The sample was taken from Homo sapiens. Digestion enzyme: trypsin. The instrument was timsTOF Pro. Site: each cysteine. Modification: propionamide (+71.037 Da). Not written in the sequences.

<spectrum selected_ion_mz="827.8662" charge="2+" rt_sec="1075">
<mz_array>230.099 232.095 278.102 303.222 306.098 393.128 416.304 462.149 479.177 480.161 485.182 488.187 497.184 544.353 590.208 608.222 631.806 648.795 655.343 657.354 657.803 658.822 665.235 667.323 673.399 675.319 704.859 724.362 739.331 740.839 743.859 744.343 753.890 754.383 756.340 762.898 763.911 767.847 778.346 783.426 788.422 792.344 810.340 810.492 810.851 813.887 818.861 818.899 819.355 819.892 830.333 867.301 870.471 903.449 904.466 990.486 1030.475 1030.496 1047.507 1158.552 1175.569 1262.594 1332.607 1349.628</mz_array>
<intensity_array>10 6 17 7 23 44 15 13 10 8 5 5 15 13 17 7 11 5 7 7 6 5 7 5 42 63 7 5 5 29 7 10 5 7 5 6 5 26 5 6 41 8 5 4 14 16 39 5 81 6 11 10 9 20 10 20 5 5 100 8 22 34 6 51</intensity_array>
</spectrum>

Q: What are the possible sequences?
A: CMSSQGSDDEQIKR - confident, 99%

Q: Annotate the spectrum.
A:
a2: 278.102
b2: 306.098
b3: 393.128
y3: 416.304
b4-H2O: 462.149
b4: 480.161
y4: 544.353
b5-H2O: 590.208
b5: 608.222
y11++: 631.806
b6: 665.235
y5: 673.399
y12++: 675.319
y13++: 740.839
y6: 788.422
parent-H2O++: 818.861
parent-NH3++: 819.355
b8: 867.301
y7: 903.449
y8: 990.486
y9-NH3: 1030.475
y9: 1047.507
y10-NH3: 1158.552
y10: 1175.569
y11: 1262.594
y12-NH3: 1332.607
y12: 1349.628

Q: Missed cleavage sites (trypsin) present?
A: The number of missed sites is 1: after K13.

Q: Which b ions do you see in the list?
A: b2, b3, b4, b5, b6 and b8.

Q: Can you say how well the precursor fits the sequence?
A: Since the calculated m/z is 827.8616, the error works out to +5.5 ppm.